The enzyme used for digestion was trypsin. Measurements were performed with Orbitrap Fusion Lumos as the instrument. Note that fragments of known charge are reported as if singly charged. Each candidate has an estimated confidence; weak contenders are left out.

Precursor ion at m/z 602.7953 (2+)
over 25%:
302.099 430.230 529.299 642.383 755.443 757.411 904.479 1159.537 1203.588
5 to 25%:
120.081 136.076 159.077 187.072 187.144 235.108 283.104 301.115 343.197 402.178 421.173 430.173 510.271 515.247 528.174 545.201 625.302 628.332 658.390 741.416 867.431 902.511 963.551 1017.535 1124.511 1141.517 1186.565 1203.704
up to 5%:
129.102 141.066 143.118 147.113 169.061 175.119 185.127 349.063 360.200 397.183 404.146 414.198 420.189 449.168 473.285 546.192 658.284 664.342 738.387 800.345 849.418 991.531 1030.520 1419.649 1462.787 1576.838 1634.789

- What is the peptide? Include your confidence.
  {"EGNFDIVSGTR(+10)": 0.99}

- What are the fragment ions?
  185.127 [y1 +R(+10)], 343.197 [y3 +GT], 430.230 [y4 +S], 529.299 [y5 +V], 642.383 [y6 +I], 757.411 [y7 +D], 904.479 [y8 +F], 187.072 [b2 +EG], 301.115 [b3 +N], 169.061 [b2-H2O], 283.104 [b3-H2O], 430.173 [b4-H2O], 545.201 [b5-H2O], 658.284 [b6-H2O], 159.077 [a2], 120.081 [F immonium]

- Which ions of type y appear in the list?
  y1, y3, y4, y5, y6, y7 and y8.

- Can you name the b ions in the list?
  b2 and b3.

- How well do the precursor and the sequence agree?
  Theoretical m/z 602.7952; mass error +0.1 ppm.